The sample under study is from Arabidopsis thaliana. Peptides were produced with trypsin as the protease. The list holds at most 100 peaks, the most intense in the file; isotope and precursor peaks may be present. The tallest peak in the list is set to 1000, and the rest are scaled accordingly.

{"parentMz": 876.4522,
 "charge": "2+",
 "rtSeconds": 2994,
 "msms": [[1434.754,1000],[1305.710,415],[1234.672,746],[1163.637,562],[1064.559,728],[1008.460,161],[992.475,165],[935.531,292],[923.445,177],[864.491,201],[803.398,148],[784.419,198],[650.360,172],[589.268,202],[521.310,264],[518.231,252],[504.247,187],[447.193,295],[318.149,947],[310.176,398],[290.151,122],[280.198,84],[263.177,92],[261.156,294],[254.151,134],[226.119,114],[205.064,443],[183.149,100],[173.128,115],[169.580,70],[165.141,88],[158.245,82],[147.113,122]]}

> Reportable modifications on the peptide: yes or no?
Yes, it is modified: oxidation on M1.

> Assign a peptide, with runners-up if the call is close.
M(+15.99)GLEAAVEATLEFLNK (99%)

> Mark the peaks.
ion	m/z
y13+	1434.754
b3+	318.149
y11+	1234.672
y9+	1064.559
y10+	1163.637
b2+	205.064
y12+	1305.710
b4+	447.193
y2+	261.156
y8+	935.531
y4+	521.310
b5+	518.231
b6+	589.268
y7+	864.491
internal EFLN	504.247
y5+	650.360
b3-CH4SO+	254.151
a3+	290.151
y1+	147.113

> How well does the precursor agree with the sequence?
Taking 876.4478 as the calculated m/z, the error equals +5.0 ppm.